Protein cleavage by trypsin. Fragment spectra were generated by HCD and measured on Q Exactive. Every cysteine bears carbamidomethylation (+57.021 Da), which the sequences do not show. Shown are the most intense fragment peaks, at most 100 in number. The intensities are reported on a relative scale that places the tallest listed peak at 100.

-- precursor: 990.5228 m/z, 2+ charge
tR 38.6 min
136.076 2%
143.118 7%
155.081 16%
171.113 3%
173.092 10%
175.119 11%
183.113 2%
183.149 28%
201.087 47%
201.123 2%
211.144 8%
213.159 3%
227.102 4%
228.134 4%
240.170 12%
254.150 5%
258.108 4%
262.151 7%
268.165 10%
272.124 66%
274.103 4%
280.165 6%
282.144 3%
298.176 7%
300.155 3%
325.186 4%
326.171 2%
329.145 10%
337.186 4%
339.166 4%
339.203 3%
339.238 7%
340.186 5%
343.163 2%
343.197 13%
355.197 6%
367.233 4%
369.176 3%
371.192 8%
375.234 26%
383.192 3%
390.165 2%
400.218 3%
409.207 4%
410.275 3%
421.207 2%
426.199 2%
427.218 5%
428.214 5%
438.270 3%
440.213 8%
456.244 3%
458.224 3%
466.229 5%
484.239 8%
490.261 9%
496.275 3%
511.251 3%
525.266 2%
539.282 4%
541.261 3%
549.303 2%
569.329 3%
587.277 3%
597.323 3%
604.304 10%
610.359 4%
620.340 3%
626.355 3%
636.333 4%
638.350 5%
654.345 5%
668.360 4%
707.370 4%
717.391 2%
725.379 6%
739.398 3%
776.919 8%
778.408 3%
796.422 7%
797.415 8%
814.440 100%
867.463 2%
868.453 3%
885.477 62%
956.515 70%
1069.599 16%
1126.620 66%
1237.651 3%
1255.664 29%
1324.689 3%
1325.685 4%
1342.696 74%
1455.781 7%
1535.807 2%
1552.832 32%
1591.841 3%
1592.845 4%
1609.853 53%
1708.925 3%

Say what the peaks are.
ion	m/z
y1+ +R	175.12
y2+ +S	262.15
y3+ +L	375.23
y4+ +D	490.26
y5+ +N	604.30
y6+ +I	717.39
y7+ +P	814.44
y8+ +A	885.48
y9+ +A	956.52
y10+ +L	1069.60
y11+ +G	1126.62
y12+ +Q(+0.98)	1255.66
y13+ +S	1342.70
y14+ +I	1455.78
y15+ +P	1552.83
y15++	776.92
y16+ +G	1609.85
y17+ +V	1708.93
b2+ +AE	201.09
b3+ +A	272.12
b4+ +V	371.19
b5+ +G	428.21
b6+ +P	525.27
b7+ +I	638.35
b8+ +S	725.38
y5-NH3+	587.28
y7-H2O+	796.42
y7-NH3+	797.42
y8-H2O+	867.46
y8-NH3+	868.45
y12-H2O+	1237.65
y13-H2O+	1324.69
y15-NH3+	1535.81
y16-H2O+	1591.84
b7-H2O+	620.34
b8-H2O+	707.37
a2+	173.09
a4+	343.20
a5+	400.22
a7+	610.36
int AV-CO	143.12
int GP	155.08
int AV	171.11
int IS-H2O	183.11
int PI-CO	183.15
int IS	201.12
int PI	211.14
int IN	228.13
int VGP	254.15
int GPI	268.17
int SQ(+0.98)G	274.10
int PIS-H2O	280.17
int EAV-H2O	282.14
int PIS	298.18
int EAV	300.16
int PIN	325.19
int IND	343.16
int GPIS	355.20
int VGPI	367.23
int PISQ(+0.98)	427.22
int PIND	440.21
int INDL	456.24
int PISQ(+0.98)G	484.24
int PISQ(+0.98)GL	597.32
y13-H2O+ M+1	1325.69
y16-H2O+ M+1	1592.85

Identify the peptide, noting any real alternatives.
AEAVGPISQ(+0.98)GLAAPINDLSR
ID confidence: 0.99

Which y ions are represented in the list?
y1, y2, y3, y4, y5, y6, y7, y8, y9, y10, y11, y12, y13, y14, y15, y16 and y17.